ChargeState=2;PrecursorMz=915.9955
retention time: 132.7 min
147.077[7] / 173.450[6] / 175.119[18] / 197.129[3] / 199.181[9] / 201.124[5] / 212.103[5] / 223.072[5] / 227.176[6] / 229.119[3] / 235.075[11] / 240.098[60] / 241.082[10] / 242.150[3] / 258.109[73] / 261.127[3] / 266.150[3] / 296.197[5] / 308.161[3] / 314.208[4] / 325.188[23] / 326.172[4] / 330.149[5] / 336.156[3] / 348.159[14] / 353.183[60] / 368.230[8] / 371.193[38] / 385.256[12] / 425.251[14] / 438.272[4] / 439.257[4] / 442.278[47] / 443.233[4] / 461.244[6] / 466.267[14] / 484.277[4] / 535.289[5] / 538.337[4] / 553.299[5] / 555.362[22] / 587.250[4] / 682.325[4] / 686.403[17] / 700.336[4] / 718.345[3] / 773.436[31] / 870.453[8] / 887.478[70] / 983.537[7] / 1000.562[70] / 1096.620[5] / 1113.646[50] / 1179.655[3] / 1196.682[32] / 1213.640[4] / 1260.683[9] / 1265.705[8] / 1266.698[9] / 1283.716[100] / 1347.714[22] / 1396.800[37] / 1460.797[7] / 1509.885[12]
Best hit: EQLLSM(+15.99)LLNSMLGPIR
Posterior probability: 0.99
Mods: oxidation on M6
Error: +1.2 ppm
Residues the ladder does not order: E1-Q2, P14-I15
What each peak is: y1 175.119, y3 385.256, y4 442.278, y5 555.362, y6 686.403, y7 773.436, y8 887.478, y9 1000.562, y10 1113.646, y11 1260.683, y12 1347.714, y13 1460.797, b2 258.109, b3 371.193, b4 484.277, b6 718.345, y3-NH3 368.230, y4-NH3 425.251, y5-NH3 538.337, y8-NH3 870.453, y9-NH3 983.537, y10-NH3 1096.620, y11-CH4SO 1196.682, y12-CH4SO 1283.716, y13-CH4SO 1396.800, y14-CH4SO 1509.885, b2-H2O 240.098, b2-NH3 241.082, b3-H2O 353.183, b4-H2O 466.267, b5-H2O 553.299, b6-H2O 700.336, internal LL-CO 199.181, internal LS 201.124, internal LL 227.176, internal SM(+15.99) 235.075, internal QL 242.150, internal M(+15.99)L 261.127, internal LLS-H2O 296.197, internal LLS 314.208, internal LSM(+15.99)-H2O 330.149, internal LSM(+15.99) 348.159, internal LLSM(+15.99) 461.244

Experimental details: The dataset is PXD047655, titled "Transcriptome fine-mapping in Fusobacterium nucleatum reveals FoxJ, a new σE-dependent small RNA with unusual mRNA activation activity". Sampled organism(s): Fusobacterium nucleatum subsp. nucleatum ATCC 23726. Sample details: strain: ATCC 23726; material: cells; genome: NZ_CP028109.1. Proteins were cut into peptides with trypsin. The mass spectrometer used was Orbitrap Fusion, with HCD as the fragmentation method.